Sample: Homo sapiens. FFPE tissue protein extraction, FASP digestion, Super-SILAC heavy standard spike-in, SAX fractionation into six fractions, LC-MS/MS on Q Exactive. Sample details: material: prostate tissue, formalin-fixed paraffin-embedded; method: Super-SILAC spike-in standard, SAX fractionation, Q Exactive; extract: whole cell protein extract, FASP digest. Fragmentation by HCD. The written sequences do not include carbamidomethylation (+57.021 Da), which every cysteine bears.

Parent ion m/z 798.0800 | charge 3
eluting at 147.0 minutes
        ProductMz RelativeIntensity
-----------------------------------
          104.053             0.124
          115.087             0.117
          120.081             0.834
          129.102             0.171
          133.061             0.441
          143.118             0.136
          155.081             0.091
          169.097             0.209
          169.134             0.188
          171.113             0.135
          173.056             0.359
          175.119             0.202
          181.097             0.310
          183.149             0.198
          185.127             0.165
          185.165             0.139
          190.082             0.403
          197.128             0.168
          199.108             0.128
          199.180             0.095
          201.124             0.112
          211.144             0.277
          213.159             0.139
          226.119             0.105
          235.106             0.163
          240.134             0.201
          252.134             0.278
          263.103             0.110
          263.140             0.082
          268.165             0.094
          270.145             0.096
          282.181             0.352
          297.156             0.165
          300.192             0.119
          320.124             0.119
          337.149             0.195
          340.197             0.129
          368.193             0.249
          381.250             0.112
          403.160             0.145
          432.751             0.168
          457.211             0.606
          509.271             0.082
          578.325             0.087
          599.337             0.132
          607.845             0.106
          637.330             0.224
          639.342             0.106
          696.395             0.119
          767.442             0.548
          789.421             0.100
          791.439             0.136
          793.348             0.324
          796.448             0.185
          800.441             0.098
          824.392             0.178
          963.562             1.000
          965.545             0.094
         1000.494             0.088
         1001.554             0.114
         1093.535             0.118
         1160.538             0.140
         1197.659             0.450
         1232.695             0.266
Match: KPAAGLSAAPVPTAPAAGAPLMDFGN (confidence 90%)
Modifications: none
Molecular formula: C107H170N28O32S
Theoretical neutral mass: 2391.2257 Da
Precursor mass error: -3.1 ppm
Matched intensity: 74%
Backbone bonds with an ion: 9 of 25
Taxon: Homo sapiens
Observed mass: 2391.218 Da
Explained peaks:
963.562,b11+
120.081,imm. F
457.211,internal-PLMD
767.442,b9+
133.061,y1+
190.082,y2+
173.056,y2-NH3+
282.181,internal-APL
793.348,y7+
181.097,internal-PT-H2O
252.134,internal-PTA-H2O
211.144,internal-PL
1232.695,b14+
368.193,internal-PAAGA
169.097,internal-PA
240.134,internal-PAA
183.149,internal-PL-CO
337.149,y3+
169.134,internal-PV-CO
432.751,b10++
197.128,internal-PV
297.156,internal-PAAG
235.106,internal-DF-CO
1160.538,y12+
143.118,internal-GL-CO
791.439,b19-H2O++
171.113,internal-GL
340.197,b8-NH3++
199.108,internal-PT
104.053,imm. M
696.395,b8+
320.124,y3-NH3+
201.124,internal-LS
263.103,internal-DF
607.845,b14-H2O++
226.119,internal-GAP
800.441,b19++
270.145,internal-PTA
268.165,internal-APV
509.271,internal-PTAPAA